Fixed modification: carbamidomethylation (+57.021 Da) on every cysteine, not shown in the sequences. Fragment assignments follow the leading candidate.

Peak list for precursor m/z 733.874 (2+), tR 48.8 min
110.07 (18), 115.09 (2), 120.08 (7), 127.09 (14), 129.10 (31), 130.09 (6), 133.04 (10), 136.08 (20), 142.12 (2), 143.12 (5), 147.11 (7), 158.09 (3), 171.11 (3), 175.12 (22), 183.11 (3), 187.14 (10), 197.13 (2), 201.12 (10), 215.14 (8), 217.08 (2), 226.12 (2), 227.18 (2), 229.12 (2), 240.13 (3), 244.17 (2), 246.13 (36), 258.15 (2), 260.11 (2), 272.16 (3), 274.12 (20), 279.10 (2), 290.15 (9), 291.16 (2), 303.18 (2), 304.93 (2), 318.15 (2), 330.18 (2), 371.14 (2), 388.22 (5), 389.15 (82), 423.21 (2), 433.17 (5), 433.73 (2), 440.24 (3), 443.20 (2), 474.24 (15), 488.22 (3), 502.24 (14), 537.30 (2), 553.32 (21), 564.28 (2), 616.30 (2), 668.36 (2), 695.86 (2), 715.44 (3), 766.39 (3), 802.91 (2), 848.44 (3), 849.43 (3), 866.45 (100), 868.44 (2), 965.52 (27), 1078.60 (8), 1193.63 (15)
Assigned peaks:
m/z 175.12: y(1)
m/z 303.18: y(2)
m/z 440.24: y(3)
m/z 553.32: y(4)
m/z 866.45: y(7)
m/z 433.73: y(7)^2+
m/z 965.52: y(8)
m/z 1078.60: y(9)
m/z 1193.63: y(10)
m/z 274.12: b(2)
m/z 389.15: b(3)
m/z 502.24: b(4)
m/z 158.09: y(1)-NH3
m/z 423.21: y(3)-NH3
m/z 848.44: y(7)-H2O
m/z 849.43: y(7)-NH3
m/z 371.14: b(3)-H2O
m/z 133.04: a(1)
m/z 246.13: a(2)
m/z 474.24: a(4)
m/z 197.13: internal VP
m/z 201.12: internal LD-CO
m/z 217.08: internal TD
m/z 229.12: internal LD
m/z 564.28: internal PTDIH
m/z 110.07: Imm-H
Best match: CLDIVPTDIHQR
Estimated confidence: near certain, 99%
Backbone bonds with an ion: 8 of 11

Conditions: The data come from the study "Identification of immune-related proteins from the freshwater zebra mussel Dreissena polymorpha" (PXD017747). This sample is of Dreissena polymorpha origin. Protein cleavage by trypsin. The instrument was Q Exactive HF.